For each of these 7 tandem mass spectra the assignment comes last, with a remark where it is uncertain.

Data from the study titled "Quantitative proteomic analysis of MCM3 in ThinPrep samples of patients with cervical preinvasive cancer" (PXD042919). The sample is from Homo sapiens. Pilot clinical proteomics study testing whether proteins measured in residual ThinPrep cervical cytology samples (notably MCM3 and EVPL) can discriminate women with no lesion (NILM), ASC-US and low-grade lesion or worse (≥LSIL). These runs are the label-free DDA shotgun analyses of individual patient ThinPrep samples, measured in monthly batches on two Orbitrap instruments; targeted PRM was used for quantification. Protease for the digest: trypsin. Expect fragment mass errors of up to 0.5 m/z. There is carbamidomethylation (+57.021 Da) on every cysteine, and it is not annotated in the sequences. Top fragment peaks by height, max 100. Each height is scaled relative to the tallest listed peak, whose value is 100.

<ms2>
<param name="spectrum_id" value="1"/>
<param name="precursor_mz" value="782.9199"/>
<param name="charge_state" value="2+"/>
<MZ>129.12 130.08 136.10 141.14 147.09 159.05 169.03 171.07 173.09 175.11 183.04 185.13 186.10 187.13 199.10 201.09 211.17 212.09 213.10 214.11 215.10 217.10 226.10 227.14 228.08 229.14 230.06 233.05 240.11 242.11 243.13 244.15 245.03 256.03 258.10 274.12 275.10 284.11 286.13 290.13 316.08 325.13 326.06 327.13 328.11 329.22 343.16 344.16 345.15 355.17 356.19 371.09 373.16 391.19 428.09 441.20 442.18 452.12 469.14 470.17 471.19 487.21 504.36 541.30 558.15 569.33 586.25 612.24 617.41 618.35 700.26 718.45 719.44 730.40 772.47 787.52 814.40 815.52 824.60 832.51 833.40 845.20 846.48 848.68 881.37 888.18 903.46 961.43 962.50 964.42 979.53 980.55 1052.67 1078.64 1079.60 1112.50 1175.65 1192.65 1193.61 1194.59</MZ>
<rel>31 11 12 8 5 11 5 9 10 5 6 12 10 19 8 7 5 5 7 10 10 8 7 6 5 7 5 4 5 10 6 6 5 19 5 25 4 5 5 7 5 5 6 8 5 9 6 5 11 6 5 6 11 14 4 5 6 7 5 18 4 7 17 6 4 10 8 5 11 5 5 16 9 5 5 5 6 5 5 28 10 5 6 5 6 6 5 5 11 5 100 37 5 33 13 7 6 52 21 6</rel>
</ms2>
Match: GTDVNVFNTILTTR(+14.02), probability 75%
Fragment matches: y2 +TR(+14.02) 290.13; y3 +T 391.19; y4 +L 504.36; y5 +I 617.41; y6 +T 718.45; y7 +N 832.51; y8 +F 979.53; y9 +V 1078.64; y10 +N 1192.65; b2 +GT 159.05; b3 +D 274.12; b4 +V 373.16; b5 +N 487.21; b6 +V 586.25; y1-H2O 171.07; y7-H2O 814.40; y8-NH3 962.50; y10-NH3 1175.65; b2-H2O 141.14; b3-H2O 256.03; b4-H2O 355.17; b5-H2O 469.14; b5-NH3 470.17; b6-NH3 569.33; a4 345.15; b5-NH3 13C 471.19; y5 13C 618.35; y6 13C 719.44; y7 13C 833.40; y8 13C 980.55; y9 13C 1079.60; y10 13C 1193.61

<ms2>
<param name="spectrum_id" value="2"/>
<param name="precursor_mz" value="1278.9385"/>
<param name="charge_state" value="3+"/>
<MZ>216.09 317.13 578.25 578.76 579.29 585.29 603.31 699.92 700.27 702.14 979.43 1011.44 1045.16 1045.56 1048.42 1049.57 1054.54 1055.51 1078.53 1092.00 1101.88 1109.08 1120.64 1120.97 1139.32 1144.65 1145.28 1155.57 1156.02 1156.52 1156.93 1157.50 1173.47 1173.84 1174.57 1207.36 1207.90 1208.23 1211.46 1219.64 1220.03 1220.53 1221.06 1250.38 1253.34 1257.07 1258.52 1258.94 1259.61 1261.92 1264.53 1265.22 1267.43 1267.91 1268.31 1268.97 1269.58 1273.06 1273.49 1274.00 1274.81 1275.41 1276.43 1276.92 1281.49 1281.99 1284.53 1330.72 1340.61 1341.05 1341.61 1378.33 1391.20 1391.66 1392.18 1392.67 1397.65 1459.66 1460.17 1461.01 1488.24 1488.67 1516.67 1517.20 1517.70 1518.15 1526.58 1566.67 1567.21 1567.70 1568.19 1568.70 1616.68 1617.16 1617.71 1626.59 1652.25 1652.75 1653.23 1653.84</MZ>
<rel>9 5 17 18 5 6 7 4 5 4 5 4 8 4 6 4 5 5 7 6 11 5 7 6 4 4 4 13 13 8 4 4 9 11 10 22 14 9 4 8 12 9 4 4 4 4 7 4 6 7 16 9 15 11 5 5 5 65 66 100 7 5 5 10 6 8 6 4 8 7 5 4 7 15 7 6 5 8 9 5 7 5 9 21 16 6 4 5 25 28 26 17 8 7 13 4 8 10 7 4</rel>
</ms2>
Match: SQTSQAVTGGHTQIQAGSHTETVEQDRSQ(+0.98)TVSHGGAR, probability 70%; SQTSQAVTGGHTQIQAGSHTETVEQ(+0.98)DRSQTVSHGGAR, probability 5%
The doubt is over which residue is modified.
Fragment matches (best match): y19++ 1048.42; y20++ +S 1092.00; y21++ +G 1120.64; y22++ +A 1156.02; y23++ +Q 1220.03; y24++ +I 1276.92; y26++ +TQ 1391.66; y27++ +H 1460.17; y28++ +G 1488.24; y29++ +G 1516.67; y30++ +T 1567.21; y31++ +V 1616.68; y32++ +A 1652.25; y32+++ 1101.88; y34+++ +SQ 1173.84; y35+++ +T 1207.36; b2 +SQ 216.09; b3 +T 317.13; b6 +SQA 603.31; b11 1054.54; b12 +T 1155.57; b12++ 578.25; b17 1652.75; b6-H2O 585.29; b21-H2O++ or y30+++ 1045.16; b25-H2O++ or b25-NH3++ 1274.00; y25++ or b26++ 1340.61; b29-NH3++ or b29-H2O++ 1517.70; b31-NH3++ or b31-H2O++ 1617.71; precursor-H2O+++ 1273.06

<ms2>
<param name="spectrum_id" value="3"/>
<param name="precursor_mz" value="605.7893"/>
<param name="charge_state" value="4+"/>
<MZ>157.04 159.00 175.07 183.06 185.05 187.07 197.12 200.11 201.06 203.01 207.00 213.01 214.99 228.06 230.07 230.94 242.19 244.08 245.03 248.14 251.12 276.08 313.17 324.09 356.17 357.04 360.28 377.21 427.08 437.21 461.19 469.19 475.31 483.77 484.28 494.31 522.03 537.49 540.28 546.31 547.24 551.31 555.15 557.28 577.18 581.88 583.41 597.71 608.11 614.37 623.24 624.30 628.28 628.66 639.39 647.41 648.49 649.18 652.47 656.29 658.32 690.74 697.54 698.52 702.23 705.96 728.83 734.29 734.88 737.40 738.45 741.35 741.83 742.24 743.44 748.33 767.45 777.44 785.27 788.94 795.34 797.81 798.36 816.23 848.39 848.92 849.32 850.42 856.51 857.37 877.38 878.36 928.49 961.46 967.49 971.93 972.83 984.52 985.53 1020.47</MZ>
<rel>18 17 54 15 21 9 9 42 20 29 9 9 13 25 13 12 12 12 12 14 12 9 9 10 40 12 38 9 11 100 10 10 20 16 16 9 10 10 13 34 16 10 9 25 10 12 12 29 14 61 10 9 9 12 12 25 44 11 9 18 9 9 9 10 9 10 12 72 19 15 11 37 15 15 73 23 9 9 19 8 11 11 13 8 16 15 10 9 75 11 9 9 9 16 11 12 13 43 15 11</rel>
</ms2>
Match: TTQFSCTLGEKFE(+14.02)ETTADGRK, probability 55%; TTQFSCTLGE(+14.02)KFEETTADGRK, probability 15%; TTQFSCTLGEK(+14.02)FEETTADGRK, probability 10%; TTQFSCTLGEKFEE(+14.02)TTADGRK, probability 10%
The doubt is over which residue is modified.
Fragment matches (best match): y3 +GRK 360.28; y4 +D 475.31; y5 +A 546.31; y6 +T 647.41; y7 +T 748.33; y8 +E 877.38; y9 +E(+14.02) 1020.47; y11++ +KF 648.49; y13++ +GE 741.35; y16++ +CTL 928.49; b3-H2O 313.17; b4-NH3 461.19; a2 175.07

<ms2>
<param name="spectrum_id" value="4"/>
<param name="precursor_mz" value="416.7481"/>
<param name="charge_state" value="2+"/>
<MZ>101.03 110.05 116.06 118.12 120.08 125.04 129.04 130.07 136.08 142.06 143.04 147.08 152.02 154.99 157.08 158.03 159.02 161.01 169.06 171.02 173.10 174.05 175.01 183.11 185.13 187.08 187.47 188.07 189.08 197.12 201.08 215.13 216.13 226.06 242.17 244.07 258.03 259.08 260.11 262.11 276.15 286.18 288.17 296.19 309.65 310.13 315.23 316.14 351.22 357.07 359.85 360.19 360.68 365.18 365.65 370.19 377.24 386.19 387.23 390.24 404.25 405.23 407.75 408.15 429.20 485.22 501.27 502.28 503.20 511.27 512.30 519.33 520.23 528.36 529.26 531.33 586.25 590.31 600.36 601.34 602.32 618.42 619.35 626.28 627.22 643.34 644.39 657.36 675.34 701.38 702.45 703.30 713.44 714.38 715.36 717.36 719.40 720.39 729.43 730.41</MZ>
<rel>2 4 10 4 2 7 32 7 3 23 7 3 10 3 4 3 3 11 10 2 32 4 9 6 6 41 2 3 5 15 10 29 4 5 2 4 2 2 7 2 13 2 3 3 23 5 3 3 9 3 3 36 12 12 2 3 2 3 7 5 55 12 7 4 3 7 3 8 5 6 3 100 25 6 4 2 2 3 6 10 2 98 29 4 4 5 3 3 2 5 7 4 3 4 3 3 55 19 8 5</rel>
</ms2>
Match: LTVDKSR(+14.02), probability 85%
Fragment matches: y1 +R(+14.02) 189.08; y2 +S 276.15; y3 +K 404.25; y4 +D 519.33; y5 +V 618.42; y5++ 309.65; y6 +T 719.40; y6++ 360.19; b2 +LT 215.13; b4 +VD 429.20; y3-NH3 387.23; y4-H2O 501.27; y4-NH3 502.28; y5-H2O 600.36; y5-NH3 601.34; y6-H2O 701.38; y6-H2O++ 351.22; b2-H2O 197.12; b3-H2O 296.19; a2 187.08; a3 286.18; y3 13C 405.23; y4 13C 520.23; y5-NH3 13C 602.32; y5 13C 619.35; y6 13C 720.39

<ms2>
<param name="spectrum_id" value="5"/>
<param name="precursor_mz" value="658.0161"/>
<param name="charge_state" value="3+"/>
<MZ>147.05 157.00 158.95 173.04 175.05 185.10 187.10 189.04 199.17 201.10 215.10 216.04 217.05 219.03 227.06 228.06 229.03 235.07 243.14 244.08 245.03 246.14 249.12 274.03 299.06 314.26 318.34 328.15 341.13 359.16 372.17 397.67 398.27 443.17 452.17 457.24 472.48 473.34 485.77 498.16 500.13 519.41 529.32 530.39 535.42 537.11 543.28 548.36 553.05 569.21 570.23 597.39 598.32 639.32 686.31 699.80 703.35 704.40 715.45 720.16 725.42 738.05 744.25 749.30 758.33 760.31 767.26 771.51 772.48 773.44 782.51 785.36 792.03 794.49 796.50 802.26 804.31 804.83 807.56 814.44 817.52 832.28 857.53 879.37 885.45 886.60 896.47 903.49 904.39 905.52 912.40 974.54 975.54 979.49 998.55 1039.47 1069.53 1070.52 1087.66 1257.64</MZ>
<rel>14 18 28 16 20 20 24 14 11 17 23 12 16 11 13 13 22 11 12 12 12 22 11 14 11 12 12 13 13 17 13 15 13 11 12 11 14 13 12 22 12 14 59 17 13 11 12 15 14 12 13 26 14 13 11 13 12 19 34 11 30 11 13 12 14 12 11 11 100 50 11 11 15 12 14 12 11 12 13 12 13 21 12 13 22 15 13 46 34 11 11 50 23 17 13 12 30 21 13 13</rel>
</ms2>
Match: RLGNGVQCLAMGWGLLGR(+14.02), probability 85%
Fragment matches: y2 +GR(+14.02) 246.14; y3 +L 359.16; y4 +L 472.48; y5 +G 529.32; y6 +W 715.45; y7 +G 772.48; y8 +M 903.49; y9 +A 974.54; y10 +L 1087.66; y13++ +VQC 738.05; b6 597.39; b7 +Q 725.42; b8 +C 885.45; b9 +L 998.55; b10 +A 1069.53; b10++ 535.42; b12 +MG 1257.64; b15++ +WGL 807.56; y5 13C 530.39; y7 13C 773.44; b8 13C 886.60; y8 13C 904.39; y9 13C 975.54; b10 13C 1070.52

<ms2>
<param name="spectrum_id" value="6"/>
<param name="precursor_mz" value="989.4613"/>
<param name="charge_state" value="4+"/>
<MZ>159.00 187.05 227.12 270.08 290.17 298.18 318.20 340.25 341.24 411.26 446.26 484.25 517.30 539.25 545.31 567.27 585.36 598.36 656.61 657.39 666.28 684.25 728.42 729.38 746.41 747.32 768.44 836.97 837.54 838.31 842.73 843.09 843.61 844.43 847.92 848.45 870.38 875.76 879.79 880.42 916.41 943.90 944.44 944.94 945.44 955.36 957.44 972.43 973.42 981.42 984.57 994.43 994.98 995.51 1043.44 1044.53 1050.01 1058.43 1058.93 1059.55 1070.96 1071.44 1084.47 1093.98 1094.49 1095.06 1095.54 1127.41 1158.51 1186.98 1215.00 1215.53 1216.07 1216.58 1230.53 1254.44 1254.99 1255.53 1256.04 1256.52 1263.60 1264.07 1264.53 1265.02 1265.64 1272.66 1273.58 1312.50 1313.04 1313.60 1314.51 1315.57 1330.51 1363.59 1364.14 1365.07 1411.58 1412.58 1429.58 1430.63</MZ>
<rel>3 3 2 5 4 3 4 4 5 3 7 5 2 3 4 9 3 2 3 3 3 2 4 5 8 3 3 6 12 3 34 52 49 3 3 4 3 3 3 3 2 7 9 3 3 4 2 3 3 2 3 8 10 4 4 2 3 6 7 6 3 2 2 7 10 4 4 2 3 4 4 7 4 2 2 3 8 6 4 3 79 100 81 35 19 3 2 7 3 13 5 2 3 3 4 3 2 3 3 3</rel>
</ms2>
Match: WMQVSNPEAGETVPGGQAQTGASTE(+14.02)SGRQEWSSTHPR, probability 45%; WMQVSNPEAGETVPGGQAQTGASTESGR(+14.02)QEWSSTHPR, probability 30%; WMQVSNPEAGETVPGGQAQTGASTESGRQE(+14.02)WSSTHPR, probability 10%
The doubt is over which residue is modified.
Fragment matches (best match): y20++ 1094.49; y24++ 1264.07; y24+++ 843.09; b2 +WM 318.20; b3 +Q 446.26; b4 +V 545.31; b6 +SN 746.41; b7 +P 843.61; b8 +E 972.43; b9 +A 1043.44; b12 +GET 1330.51; b13 +V 1429.58; b25++ 1264.53; b6-H2O 728.42; a8 or y17++ 944.44; b12-NH3 or y25++ 1313.60; b6 13C 747.32; b7 13C 844.43; b8 13C 973.42; b9 13C 1044.53; b13 13C 1430.63

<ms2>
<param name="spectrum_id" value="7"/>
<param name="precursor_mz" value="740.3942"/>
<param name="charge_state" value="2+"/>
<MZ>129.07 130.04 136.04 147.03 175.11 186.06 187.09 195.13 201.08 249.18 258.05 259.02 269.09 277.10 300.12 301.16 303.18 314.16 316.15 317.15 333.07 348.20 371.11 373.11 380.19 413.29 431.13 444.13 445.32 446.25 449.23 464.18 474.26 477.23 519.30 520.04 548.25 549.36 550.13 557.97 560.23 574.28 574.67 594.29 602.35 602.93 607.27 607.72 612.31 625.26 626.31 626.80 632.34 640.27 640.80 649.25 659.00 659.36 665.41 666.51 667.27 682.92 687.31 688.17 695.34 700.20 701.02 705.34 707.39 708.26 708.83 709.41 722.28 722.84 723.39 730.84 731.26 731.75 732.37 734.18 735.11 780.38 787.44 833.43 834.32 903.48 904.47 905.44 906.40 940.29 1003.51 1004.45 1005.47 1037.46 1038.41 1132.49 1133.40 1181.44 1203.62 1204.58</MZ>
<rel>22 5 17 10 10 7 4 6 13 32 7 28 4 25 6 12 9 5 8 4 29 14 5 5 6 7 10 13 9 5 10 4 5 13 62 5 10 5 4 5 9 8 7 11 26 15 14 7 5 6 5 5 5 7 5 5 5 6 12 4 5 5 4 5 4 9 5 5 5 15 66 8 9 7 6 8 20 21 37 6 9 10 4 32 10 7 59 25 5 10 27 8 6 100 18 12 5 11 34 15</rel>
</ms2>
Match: unidentified